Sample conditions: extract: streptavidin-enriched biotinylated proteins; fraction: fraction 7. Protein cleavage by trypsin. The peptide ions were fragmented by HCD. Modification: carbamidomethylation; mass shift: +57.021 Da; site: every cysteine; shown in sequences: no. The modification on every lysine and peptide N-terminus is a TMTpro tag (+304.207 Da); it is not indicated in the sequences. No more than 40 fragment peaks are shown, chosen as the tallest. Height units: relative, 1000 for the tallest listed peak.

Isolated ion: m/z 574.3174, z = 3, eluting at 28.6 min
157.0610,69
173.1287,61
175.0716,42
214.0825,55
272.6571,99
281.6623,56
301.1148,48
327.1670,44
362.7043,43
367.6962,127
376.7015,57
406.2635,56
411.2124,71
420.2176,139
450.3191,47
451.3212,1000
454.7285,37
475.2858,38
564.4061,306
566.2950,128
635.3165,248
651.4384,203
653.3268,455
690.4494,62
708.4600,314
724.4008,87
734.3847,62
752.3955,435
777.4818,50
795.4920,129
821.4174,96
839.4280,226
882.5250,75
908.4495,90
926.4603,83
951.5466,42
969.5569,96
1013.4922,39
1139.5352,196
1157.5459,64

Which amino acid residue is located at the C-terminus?
The residue is lysine (K).

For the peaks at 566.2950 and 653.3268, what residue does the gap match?
The gap is 87.0318, which matches serine (S), residue mass 87.0320.

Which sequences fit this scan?
TCSVSSSGSIK
Confidence: 99%
Runners-up: none

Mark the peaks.
y1 451.3212, y2 564.4061, y3 651.4384, y4 708.4600, y5 795.4920, y6 882.5250, y7 969.5569, b1 406.2635, b2 566.2950, b3 653.3268, b4 752.3955, b5 839.4280, b6 926.4603, b7 1013.4922, b9 1157.5459, y4-H2O 690.4494, y5-H2O 777.4818, y7-H2O 951.5466, b3-H2O 635.3165, b4-H2O 734.3847, b5-H2O 821.4174, b6-H2O 908.4495, b9-H2O 1139.5352, a4 724.4008, internal SS-H2O 157.0610, internal SS 175.0716